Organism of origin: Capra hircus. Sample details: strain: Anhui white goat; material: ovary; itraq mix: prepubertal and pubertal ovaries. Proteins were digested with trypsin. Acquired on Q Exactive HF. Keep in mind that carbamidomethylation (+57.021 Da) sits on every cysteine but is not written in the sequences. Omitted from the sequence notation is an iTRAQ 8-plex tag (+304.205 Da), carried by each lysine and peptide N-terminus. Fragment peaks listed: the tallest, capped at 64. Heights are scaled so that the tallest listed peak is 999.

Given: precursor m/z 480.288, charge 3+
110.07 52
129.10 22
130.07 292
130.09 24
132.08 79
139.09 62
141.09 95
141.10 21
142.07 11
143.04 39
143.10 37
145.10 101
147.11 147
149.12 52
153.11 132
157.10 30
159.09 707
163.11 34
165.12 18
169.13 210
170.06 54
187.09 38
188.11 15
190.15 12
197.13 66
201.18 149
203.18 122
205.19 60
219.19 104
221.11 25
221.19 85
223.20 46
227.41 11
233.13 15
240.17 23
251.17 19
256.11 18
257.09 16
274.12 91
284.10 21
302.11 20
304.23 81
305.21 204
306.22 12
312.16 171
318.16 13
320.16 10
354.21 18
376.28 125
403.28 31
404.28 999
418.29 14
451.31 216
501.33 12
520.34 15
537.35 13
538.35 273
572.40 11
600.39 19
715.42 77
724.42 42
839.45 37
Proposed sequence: VPVDWSK
Assignment confidence: 99%
Modifications: only the fixed ones
Chemical formula: C53[13C]14H107N15[15N]2O17
Monoisotopic mass: 1437.8441 Da
Share of listed intensity explained: 57%
Bond coverage: 6 of 6
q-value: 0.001
Protein: Plastin-3 (PLS3, A0A452F6N4)
Protein positions: 447-453
Peak annotations: 159.09: imm. W, 169.13: int(PV-CO), 197.13: int(PV), 305.21: cleaved tag, 312.16: int(PVD), 354.21: y_3-NH3^2+, 376.28: a_1, 404.28: b_1, 451.31: y_1, 501.33: b_2, 520.34: y_2-H2O, 538.35: y_2, 572.40: a_3, 600.39: b_3, 715.42: b_4, 724.42: y_3, 839.45: y_4